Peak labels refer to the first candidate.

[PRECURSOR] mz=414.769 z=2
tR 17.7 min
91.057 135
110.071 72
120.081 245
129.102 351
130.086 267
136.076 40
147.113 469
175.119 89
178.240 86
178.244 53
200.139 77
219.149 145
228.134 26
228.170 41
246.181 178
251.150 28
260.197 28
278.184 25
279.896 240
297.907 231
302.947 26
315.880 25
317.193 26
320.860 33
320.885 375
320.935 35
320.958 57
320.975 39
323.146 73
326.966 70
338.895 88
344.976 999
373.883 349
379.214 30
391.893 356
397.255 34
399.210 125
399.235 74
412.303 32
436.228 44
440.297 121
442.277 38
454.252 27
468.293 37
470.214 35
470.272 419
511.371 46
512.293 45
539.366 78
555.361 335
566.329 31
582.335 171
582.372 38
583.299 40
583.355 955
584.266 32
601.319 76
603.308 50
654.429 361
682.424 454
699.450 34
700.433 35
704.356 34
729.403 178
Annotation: 147.113: y1, 246.181: y2, 399.235: b3, 470.272: b4, 583.355: b5, 682.424: b6, 129.102: y1-H2O, 130.086: y1-NH3, 228.170: y2-H2O, 566.329: b5-NH3, 442.277: a4, 555.361: a5, 654.429: a6
Best candidate: RIEAIVK (prob. 95%)
PTMs: none; Formula: C37H69N11O10; Intensity explained: 42%; Backbone bonds with an ion: 4 of 6; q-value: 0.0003; Measured neutral mass: 827.523 Da; Order taken from the database: R1-E3

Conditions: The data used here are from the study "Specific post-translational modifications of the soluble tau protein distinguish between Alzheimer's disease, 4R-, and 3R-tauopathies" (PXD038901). Species: Homo sapiens. Sample conditions: material: post mortem brain cortex. Digestion of the proteins employed trypsin. Run on Orbitrap Fusion Lumos, fragmented with HCD.